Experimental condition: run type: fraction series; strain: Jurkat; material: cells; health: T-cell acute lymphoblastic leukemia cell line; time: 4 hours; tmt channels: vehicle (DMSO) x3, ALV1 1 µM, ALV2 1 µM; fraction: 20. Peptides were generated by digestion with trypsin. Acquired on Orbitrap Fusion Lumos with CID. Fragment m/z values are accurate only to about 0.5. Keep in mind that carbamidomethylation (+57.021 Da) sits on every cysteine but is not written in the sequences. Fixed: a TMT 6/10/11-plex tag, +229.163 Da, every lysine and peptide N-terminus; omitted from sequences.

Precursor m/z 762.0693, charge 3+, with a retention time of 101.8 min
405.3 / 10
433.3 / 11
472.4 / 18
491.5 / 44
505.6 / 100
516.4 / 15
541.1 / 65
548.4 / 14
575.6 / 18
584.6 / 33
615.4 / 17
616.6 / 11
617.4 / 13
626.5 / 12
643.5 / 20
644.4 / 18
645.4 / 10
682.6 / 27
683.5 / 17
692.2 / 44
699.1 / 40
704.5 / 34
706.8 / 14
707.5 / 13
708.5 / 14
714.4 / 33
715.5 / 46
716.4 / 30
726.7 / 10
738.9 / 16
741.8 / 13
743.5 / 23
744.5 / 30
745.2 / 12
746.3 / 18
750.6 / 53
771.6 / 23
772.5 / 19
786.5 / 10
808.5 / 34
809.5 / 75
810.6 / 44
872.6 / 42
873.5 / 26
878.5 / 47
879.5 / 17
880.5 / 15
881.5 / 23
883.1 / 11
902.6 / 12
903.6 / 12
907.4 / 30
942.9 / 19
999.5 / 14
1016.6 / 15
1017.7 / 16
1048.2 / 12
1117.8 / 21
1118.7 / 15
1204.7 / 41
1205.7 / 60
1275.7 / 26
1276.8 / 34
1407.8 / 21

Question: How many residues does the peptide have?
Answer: Peptide length = 19 residues.

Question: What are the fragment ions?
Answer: 472.4 -> y4 | 505.6 -> b7^2 | 516.4 -> b3 | 541.1 -> b8^2 | 584.6 -> b9^2 | 615.4 -> b4 | 692.2 -> b11^2 | 706.8 -> y13^2 | 714.4 -> y6 | 743.5 -> b5 | 771.6 -> y7 or y14^2 | 872.6 -> b6 | 873.5 -> b6 iso1 | 902.6 -> y8 | 907.4 -> b15^2 | 942.9 -> b16^2 | 1016.6 -> y9 | 1117.8 -> y10 | 1118.7 -> y10 iso1 | 1204.7 -> y11 | 1275.7 -> y12

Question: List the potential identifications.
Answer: SQAVQEHASTNMGLEAIIR, very high

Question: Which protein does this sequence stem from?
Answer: Nuclear receptor corepressor 2 (NCOR2, Q9Y618), residues 2326 to 2344.

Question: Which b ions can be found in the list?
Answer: b3, b4, b5, b6, b7, b8, b9, b11, b15 and b16.